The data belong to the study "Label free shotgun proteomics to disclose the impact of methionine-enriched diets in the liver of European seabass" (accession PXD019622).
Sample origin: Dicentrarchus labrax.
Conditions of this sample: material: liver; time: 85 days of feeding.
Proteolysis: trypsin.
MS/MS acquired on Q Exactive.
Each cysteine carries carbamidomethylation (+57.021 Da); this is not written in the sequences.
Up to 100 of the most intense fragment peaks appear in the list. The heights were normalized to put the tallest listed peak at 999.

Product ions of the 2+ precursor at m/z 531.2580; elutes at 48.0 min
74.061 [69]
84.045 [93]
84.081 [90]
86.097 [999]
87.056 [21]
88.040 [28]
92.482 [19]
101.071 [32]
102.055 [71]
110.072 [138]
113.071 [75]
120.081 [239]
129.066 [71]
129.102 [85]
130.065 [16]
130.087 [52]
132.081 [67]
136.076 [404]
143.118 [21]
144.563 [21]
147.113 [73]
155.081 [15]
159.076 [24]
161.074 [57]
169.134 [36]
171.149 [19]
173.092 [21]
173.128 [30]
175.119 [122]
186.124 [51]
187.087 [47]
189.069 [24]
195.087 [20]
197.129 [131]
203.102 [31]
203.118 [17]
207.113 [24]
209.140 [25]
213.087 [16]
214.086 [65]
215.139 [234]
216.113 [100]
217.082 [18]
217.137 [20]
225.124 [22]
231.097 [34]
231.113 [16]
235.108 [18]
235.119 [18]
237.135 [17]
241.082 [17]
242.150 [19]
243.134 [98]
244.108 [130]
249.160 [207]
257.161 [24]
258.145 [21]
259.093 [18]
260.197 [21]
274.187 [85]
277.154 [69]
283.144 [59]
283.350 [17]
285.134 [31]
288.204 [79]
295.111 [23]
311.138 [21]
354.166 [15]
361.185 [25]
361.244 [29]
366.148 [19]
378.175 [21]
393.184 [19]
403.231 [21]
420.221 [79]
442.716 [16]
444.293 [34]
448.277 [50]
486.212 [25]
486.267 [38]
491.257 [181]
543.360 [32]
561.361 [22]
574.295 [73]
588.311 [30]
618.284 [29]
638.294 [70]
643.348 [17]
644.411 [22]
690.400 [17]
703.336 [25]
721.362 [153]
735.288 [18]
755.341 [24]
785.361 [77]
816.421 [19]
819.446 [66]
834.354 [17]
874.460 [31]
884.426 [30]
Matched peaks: 175.119 y1 +R, 420.221 y4 +GTS, 491.257 y5 +A, 638.294 y6 +M(ox), 785.361 y7 +F, 393.184 y7++, 277.154 b2 +IY, 574.295 y6-CH4SO, 311.138 y6-NH3++, 721.362 y7-CH4SO, 361.185 y7-CH4SO++, 884.426 y8-CH4SO, 249.160 a2, 366.148 FM(ox)A internal, 74.061 Imm-T, 86.097 Imm-L/I, 120.081 Imm-F, 136.076 Imm-Y
Rank 1: IYFM(ox)AGTSR
P(correct): 99%
Mods: oxidation on M4; Chemical formula: C47H72N12O14S; Calculated mass: 1060.5012 Da; Precursor mass error: +0.3 ppm; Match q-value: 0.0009